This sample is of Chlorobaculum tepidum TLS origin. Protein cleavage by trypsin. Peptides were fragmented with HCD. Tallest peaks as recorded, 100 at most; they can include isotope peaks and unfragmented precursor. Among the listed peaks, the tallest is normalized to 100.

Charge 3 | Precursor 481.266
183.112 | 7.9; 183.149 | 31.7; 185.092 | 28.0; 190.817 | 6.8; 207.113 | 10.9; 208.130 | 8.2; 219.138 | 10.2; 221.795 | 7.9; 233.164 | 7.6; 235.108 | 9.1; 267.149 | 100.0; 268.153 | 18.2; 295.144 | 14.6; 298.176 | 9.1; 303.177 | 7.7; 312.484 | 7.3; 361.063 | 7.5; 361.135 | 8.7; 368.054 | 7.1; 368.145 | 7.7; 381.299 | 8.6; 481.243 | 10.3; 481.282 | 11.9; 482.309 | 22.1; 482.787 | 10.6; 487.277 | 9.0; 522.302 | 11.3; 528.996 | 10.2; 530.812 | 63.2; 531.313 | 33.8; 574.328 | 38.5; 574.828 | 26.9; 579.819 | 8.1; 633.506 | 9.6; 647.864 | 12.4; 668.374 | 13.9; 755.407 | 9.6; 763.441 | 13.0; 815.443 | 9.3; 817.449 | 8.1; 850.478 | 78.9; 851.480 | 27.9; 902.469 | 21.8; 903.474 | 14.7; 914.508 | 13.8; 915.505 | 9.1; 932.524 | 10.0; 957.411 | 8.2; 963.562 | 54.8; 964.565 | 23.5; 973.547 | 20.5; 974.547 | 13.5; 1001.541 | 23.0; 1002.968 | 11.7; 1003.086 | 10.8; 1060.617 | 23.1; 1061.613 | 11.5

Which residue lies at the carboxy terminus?
Lysine (K)

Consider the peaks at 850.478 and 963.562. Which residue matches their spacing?
Subtraction gives 113.084, which matches the residue mass of leucine or isoleucine (L/I) (113.084).

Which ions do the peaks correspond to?
763.441 y6
850.478 y7
963.562 y8
1060.617 y9
530.812 y9++
574.328 y10++
647.864 y11++
295.144 b2
522.302 y9-NH3++
267.149 a2
185.092 int. SP
207.113 int. FS-CO
235.108 int. FS
298.176 int. SPL
668.374 int. PLSVRD
268.153 a2 13C
531.313 y9++ 13C
574.828 y10++ 13C
851.480 y7 13C
964.565 y8 13C
1061.613 y9 13C

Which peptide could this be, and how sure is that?
FFSPLSVRDFVK
How sure: 99%

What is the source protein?
Histidinol dehydrogenase (hisD, Q8KEY6), residues 375 to 386.